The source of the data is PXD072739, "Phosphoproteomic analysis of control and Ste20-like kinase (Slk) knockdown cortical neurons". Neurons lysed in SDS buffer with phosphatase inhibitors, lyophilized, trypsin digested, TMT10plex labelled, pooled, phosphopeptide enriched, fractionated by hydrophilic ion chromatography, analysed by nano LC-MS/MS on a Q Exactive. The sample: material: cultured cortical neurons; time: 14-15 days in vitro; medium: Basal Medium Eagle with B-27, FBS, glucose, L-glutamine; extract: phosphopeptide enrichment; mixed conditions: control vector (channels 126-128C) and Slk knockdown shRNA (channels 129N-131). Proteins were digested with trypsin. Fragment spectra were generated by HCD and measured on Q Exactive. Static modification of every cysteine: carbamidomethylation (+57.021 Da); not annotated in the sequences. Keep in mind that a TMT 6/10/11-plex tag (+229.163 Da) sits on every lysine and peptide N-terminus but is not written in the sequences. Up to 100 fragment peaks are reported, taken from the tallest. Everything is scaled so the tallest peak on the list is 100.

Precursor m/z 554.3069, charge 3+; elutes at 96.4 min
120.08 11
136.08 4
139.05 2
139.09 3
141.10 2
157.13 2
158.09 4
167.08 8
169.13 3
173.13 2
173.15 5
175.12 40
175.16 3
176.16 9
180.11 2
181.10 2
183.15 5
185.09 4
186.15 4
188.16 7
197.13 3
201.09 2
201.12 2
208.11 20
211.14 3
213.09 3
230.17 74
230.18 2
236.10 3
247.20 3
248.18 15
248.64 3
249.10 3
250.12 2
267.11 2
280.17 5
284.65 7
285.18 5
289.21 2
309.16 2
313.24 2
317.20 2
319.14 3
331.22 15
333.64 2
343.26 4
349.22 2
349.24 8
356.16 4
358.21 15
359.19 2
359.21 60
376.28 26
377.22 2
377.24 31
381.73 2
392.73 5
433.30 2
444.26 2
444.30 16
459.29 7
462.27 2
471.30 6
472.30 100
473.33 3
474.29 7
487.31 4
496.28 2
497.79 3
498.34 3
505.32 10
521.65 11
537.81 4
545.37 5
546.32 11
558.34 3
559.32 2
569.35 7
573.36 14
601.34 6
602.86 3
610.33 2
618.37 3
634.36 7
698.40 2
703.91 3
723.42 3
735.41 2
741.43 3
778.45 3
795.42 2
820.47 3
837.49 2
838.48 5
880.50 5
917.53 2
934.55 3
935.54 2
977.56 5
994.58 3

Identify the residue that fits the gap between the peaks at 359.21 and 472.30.
The gap comes to 113.09. The residue that fits is leucine or isoleucine (L/I), residue mass 113.08.

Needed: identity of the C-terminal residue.
The residue is arginine (R).

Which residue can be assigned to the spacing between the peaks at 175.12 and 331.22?
The match is arginine (R): gap 156.10, residue mass 156.10.

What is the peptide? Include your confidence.
ELPPLS[+79.9663]PSLSRR (prob. 0.99)

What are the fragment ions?
472.30 → b2
230.17 → intact tag
359.21 → b1
175.12 → y1
444.30 → a2
331.22 → y2
358.21 → y6++
546.32 → y10-H3PO4++
521.65 → prec-H3PO4+++
569.35 → b3
601.34 → y5-NH3
392.73 → y7-H3PO4++
158.09 → y1-NH3
497.79 → y9-H3PO4++
994.58 → y9-H3PO4
618.37 → y5
602.86 → y11-H3PO4++
698.40 → y6-NH3
444.26 → int SLSR

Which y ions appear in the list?
y1, y2, y5 and y6.

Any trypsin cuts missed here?
1, on the C-terminal side of R11.

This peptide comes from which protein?
Pleckstrin homology-like domain family B member 1 (Phldb1, Q6PDH0), residues 458 to 469.

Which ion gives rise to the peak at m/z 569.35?
mz=569.35; ion=b3; description=the first 3 residues (ELP), charge 1+